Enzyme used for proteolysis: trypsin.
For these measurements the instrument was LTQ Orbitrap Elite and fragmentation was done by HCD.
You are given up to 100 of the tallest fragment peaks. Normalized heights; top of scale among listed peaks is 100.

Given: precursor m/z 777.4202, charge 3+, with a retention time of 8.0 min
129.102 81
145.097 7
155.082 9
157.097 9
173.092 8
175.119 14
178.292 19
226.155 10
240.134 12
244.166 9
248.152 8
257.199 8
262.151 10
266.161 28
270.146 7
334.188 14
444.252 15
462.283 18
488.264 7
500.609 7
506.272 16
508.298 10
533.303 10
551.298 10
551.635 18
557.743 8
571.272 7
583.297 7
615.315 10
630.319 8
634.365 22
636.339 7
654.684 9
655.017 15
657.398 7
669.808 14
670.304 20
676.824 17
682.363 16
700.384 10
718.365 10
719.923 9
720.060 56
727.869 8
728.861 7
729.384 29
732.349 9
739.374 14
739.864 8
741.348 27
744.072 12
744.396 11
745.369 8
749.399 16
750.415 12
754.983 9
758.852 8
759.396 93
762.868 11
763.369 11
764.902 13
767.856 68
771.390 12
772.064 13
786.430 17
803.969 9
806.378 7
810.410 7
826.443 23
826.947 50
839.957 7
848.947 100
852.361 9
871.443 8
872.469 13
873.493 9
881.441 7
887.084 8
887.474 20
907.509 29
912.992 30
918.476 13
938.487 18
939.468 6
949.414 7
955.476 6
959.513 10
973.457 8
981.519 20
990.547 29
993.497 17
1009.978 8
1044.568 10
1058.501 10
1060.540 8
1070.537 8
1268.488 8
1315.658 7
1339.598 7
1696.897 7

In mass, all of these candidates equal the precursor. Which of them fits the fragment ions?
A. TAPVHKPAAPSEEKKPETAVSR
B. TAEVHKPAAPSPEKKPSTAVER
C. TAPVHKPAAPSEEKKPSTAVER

Answer: A (TAPVHKPAAPSEEKKPETAVSR).

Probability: 99%
Peak labels: a2 at 145.097, b2-H2O at 155.082, b2 at 173.092, y1 at 175.119, internal PAA at 240.134, y2 at 262.151, b3 at 270.146, internal PVH at 334.188, y8 2+ at 444.252, internal PVHK at 462.283, b5-H2O at 488.264, b5 at 506.272, y9 2+ at 508.298, y5 at 533.303, internal PSEEK at 571.272, b6 at 634.365, y20 3+ at 720.060, y13 2+ at 729.384, y7 at 759.396, y14 2+ at 764.902, b15 2+ at 786.430, b16-NH3 2+ at 826.443, y16 2+ at 848.947, b9 at 873.493, y17 2+ at 912.992, y18 2+ at 981.519, b13 at 1315.658, y16 at 1696.897